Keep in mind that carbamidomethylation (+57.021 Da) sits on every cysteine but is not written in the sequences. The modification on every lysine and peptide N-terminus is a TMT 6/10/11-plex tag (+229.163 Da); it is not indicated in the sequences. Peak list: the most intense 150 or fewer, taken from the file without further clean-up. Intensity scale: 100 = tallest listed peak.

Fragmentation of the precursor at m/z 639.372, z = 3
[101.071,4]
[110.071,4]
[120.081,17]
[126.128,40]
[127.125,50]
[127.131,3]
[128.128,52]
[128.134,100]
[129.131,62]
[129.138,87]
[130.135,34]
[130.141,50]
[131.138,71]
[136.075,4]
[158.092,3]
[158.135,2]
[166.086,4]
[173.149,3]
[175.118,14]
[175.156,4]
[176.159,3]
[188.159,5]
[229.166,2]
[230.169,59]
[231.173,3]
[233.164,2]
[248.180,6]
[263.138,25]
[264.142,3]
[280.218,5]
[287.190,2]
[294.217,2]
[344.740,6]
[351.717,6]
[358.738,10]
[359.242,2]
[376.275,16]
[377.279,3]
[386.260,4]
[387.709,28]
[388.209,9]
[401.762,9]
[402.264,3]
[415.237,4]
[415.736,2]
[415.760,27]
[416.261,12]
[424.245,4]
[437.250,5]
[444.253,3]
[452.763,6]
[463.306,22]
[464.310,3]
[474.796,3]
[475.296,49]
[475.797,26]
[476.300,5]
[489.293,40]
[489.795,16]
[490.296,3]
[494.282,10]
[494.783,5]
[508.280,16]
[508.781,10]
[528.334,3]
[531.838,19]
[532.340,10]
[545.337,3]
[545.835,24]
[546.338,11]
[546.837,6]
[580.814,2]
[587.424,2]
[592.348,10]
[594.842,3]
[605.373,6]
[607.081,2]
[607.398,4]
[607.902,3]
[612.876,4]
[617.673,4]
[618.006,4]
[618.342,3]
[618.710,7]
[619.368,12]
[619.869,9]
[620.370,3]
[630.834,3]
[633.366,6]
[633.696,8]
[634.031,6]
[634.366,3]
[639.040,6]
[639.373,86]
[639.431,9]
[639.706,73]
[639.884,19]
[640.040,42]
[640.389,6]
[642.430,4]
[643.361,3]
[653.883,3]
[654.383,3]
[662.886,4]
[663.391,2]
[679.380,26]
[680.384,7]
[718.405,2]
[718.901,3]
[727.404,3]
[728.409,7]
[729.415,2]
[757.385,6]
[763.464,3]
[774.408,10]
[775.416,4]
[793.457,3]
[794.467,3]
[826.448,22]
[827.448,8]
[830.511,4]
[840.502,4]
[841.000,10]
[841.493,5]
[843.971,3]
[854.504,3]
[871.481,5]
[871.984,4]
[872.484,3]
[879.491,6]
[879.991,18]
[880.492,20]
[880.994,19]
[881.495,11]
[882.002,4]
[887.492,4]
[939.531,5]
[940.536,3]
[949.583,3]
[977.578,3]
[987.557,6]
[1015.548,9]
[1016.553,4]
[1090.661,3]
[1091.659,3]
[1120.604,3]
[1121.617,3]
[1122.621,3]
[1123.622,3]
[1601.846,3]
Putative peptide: KENFLFSESK
Certainty: firm
Close rivals: -
Mods: only the fixed ones
Backbone bonds with an ion: 9 of 9
Observed mass: 1915.094 Da
Residues the ladder does not order: none
Assignments:
reporter 128.13
reporter 129.14
prec 3+ 639.37
prec 3+ 13C 639.71
reporter 131.14
reporter 129.13
whole tag 230.17
reporter 128.13
reporter 127.13
reporter 130.14
prec 3+ 13C2 640.04
b4 2+ 489.29
reporter 126.13
reporter 130.14
b3 2+ 415.76
y4 679.38
b5 2+ 545.84
y5 826.45
y2 463.31
imm(F) 120.08
b4 2+ 13C 489.80
y1 376.28
b6 2+ 619.37
b3 2+ 13C 416.26
b5 2+ 13C 546.34
y3 592.35
b2 2+ 358.74
b6 2+ 13C 619.87
prec-NH3 3+ 633.70
y5 13C 827.45
y4 13C 680.38
prec-NH3 3+ 13C 634.03
prec-H2O 3+ 633.37
b5 2+ 13C2 546.84
y6 939.53
b3 830.51
b7 2+ 662.89
b6 2+ 13C2 620.37
b5 1090.66
b4 2+ 13C2 490.30
prec-NH3 3+ 13C2 634.37
b4 977.58
y2 13C 464.31
whole tag 13C 231.17
a4 949.58
y1 13C 377.28
b7-H2O 2+ 653.88
b8 2+ 727.40
reporter 127.13
b7-H2O 2+ 13C 654.38
b5 13C 1091.66
b8-H2O 2+ 13C 718.90
y6 13C 940.54
b8-H2O 2+ 718.41
b7 2+ 13C 663.39
b1 2+ 294.22
b2 2+ 13C 359.24
b1 587.42

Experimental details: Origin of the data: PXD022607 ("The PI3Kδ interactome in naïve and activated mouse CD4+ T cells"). Sample from Mus musculus. Streptavidin pull-down of p110δ-AviTag or control from lysates; in-gel trypsin digestion; TMT10plex labelling; high-pH reversed-phase fractionation; nLC-MS/MS on Q Exactive Plus with HCD. Peptides were produced with trypsin as the protease. MS instrument: Q Exactive Plus | fragmentation: HCD.